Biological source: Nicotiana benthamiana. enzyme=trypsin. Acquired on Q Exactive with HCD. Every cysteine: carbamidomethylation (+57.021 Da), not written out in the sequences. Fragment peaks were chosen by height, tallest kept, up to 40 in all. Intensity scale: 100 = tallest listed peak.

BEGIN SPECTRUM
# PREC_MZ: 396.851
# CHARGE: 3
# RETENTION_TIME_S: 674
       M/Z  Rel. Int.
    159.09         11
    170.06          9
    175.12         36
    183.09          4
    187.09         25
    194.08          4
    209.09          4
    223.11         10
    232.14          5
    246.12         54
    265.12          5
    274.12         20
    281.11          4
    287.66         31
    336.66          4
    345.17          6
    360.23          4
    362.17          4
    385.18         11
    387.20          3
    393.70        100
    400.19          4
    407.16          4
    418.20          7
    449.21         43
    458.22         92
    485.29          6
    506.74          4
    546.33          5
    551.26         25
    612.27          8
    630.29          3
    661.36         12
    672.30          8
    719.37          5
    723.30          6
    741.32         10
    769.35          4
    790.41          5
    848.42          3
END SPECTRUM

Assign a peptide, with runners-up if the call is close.
SWEPDRQDR [99%]

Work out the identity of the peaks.
y1 +R at 175.12, y3 +QD at 418.20, y4 2+ +R at 287.66, y5 2+ +D at 345.17, y6 2+ +P at 393.70, y7 2+ +E at 458.22, y8 2+ +W at 551.26, b2 +SW at 274.12, y3-H2O at 400.19, y5-NH3 at 672.30, y5-NH3 2+ at 336.66, y6-NH3 at 769.35, y6-NH3 2+ at 385.18, y7-H2O 2+ at 449.21, a2 at 246.12, internal PDRQD at 612.27, imm. W at 159.09

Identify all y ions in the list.
y1, y3, y4, y5, y6, y7 and y8.

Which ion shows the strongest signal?
m/z 393.70 corresponds to y6 2+, i.e. the last 6 residues (PDRQDR), charge 2+.